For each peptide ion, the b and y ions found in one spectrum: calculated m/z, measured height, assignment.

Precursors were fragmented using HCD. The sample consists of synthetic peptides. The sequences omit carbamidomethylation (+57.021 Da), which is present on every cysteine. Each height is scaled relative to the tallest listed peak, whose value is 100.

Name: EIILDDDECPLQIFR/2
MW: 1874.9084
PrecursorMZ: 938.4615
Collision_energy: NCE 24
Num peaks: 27
175.119 21 y1
243.134 79 b2
322.187 49 y2
356.218 64 b3
435.271 47 y3
469.302 13 b4
563.330 25 y4
584.329 9 b5
699.356 6 b6
704.314 6 y11++
760.856 27 y12++
773.467 98 y6
814.383 5 b7
817.398 40 y13++
933.497 57 y7
943.425 8 b8
1062.540 25 y8
1103.456 16 b9
1177.567 30 y9
1200.509 3 b10
1292.594 43 y10
1313.593 4 b11
1407.621 100 y11
1441.651 9 b12
1520.705 67 y12
1554.736 5 b13
1633.789 16 y13

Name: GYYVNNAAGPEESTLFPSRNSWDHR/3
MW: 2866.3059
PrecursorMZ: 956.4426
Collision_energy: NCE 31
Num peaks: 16
175.119 21 y1
221.092 9 b2
312.178 100 y2
384.155 21 b3
483.224 2 b4
577.776 2 y9++
801.892 5 y13++
866.414 5 y14++
979.461 7 y16++
1007.972 20 y17++
1043.490 18 y18++
1079.009 7 y19++
1128.022 5 b21++
1136.031 8 y20++
1193.052 12 y21++
1242.586 3 y22++

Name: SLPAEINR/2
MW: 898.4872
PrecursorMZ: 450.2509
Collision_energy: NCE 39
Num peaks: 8
175.119 19 y1
201.123 5 b2
289.162 6 y2
350.193 12 y6++
402.246 26 y3
531.289 48 y4
602.326 100 y5
699.378 50 y6

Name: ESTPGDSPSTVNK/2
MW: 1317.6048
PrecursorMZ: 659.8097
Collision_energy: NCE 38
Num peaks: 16
147.113 22 y1
217.082 15 b2
261.156 85 y2
318.130 3 b3
323.182 2 y6++
360.224 24 y3
461.272 20 y4
501.249 100 y10++
548.304 12 y5
551.772 6 y11++
645.357 100 y6
732.389 69 y7
847.416 33 y8
904.437 82 y9
1001.490 99 y10
1102.537 2 y11

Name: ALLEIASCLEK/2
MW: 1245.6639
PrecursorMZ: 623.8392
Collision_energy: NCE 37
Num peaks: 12
147.113 9 y1
185.128 100 b2
276.155 16 y2
298.213 29 b3
389.239 19 y3
427.255 17 b4
549.270 21 y4
636.302 41 y5
707.339 59 y6
820.423 46 y7
949.466 30 y8
1062.550 15 y9